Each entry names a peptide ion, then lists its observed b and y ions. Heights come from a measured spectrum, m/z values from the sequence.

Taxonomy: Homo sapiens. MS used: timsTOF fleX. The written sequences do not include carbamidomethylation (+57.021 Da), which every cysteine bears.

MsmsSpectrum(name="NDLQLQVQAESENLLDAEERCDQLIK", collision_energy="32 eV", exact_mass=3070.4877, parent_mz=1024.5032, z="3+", masses=[1301.145,1244.603,1180.574,1131.039,1067.010,811.431,584.304,471.220], heights=[38,67,84,100,20,57,90,70], assignment=["y_22^2","y_21^2","y_20^2","y_19^2","y_18^2","b_7","b_5","b_4"])

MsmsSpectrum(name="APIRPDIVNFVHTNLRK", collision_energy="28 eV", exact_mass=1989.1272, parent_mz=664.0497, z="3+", masses=[1227.696,1123.626,976.557,867.516,862.515,768.448,763.446,680.380,670.893,650.362,631.389,611.851,530.341,488.782,384.727], heights=[29,5,30,57,31,43,27,35,5,29,37,43,23,51,100], assignment=["y_10","b_10","b_9","y_7","b_8","y_6","b_7","b_12^2","y_11^2","b_6","y_5","b_11^2","y_4","b_9^2","y_6^2"])

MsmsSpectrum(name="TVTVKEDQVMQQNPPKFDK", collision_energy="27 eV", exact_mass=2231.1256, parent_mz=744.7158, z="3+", masses=[1131.571,1016.512,1000.531,901.463,845.452,773.404,751.369,731.409,666.342], heights=[67,96,12,52,100,77,71,80,98], assignment=["b_10","y_17^2","b_9","b_8","y_7","b_7","b_13^2","y_6","y_11^2"])

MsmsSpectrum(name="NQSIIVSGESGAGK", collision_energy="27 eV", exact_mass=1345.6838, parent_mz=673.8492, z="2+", masses=[1104.589,1072.527,1017.557,904.473,791.389,742.409,692.321,655.377,605.289,556.309,548.267,443.225,419.225], heights=[51,44,64,86,32,54,30,67,67,67,100,63,60], assignment=["y_12","b_11","y_11","y_10","y_9","b_7","y_8","b_6","y_7","b_5","y_6","b_4","y_5"])

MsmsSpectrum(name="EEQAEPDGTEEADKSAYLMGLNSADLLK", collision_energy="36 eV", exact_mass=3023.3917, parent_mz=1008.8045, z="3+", masses=[1439.650,1383.661,1383.108,1337.713,1326.566,1319.631,1284.113,1269.053,1219.591,1190.018,1171.065,1132.997,1085.041,1061.566,1047.944,1034.517,982.424,930.525,925.882,873.504,844.350,799.310,760.420,669.360,646.377,587.829,587.231,488.308,458.188,387.151], heights=[28,24,48,8,49,24,31,49,71,6,71,34,43,51,41,23,23,35,100,46,13,54,27,53,44,57,69,38,51,49], assignment=["b_27^2","y_26^2","b_26^2","y_12","b_25^2","y_25^2","y_24^2","b_24^2","y_23^2","b_22^2","y_22^2","b_21^2","y_20^2","y_10","b_19^2","y_19^2","b_18^2","y_9","b_17^2","y_8","b_16^2","b_7","y_7","y_12^2","y_6","y_11^2","b_5","y_4","b_4","b_3"])